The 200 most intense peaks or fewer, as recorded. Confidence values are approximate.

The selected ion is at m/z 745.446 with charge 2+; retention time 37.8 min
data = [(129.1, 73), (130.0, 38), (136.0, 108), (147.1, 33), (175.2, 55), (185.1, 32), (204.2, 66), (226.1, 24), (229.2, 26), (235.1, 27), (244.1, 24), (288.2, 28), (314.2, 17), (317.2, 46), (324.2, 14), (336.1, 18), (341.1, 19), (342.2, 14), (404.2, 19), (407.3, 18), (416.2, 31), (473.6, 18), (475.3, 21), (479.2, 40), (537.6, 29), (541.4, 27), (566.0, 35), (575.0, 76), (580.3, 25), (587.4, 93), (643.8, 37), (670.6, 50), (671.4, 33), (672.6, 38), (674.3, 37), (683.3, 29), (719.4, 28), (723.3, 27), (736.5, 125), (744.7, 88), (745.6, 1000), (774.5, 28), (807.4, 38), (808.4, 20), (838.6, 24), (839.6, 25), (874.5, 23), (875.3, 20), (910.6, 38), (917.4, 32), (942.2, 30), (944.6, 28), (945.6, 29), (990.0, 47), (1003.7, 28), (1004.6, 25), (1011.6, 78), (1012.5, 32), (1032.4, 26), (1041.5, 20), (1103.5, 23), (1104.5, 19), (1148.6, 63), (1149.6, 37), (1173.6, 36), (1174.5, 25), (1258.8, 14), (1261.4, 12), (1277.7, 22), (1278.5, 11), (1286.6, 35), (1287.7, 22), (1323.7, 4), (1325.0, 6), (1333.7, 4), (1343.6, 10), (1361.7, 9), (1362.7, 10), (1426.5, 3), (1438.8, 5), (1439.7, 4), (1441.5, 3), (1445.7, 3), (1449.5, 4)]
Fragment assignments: y1 +K = 147.1, y2 +G = 204.2, y3 +I = 317.2, y4 +V = 416.2, y7 +PGI = 683.3, y8 +R = 839.6, y9 +A = 910.6, y10 +T = 1011.6, y11 +H = 1148.6, y11(2+) = 575.0, y13 +TI = 1362.7, b2 +[+27.9949]-VT = 229.2, b4 +IH = 479.2, b5 +T = 580.3, b7 +AR = 807.4, b7(2+) = 404.2, b11 = 1173.6, b11(2+) = 587.4, b12 +I = 1286.6, b13 +G = 1343.6, b13(2+) = 672.6, y1-H2O = 129.1, b3-H2O = 324.2, a3 = 314.2, p-H2O(2+) = 736.5, b7 M+1 = 808.4, y10 M+1 = 1012.5, y11 M+1 = 1149.6, b11 M+1 = 1174.5, b12 M+1 = 1287.7
Putative peptide: [+27.9949]-VTIHTARPGIVIGK
Estimated confidence: more likely than not
Observed mass: 1488.877 Da

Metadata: Proteolytic enzyme: trypsin. Instrument: Orbitrap Fusion, HCD. MS2 resolution: low (0.5 m/z tolerance).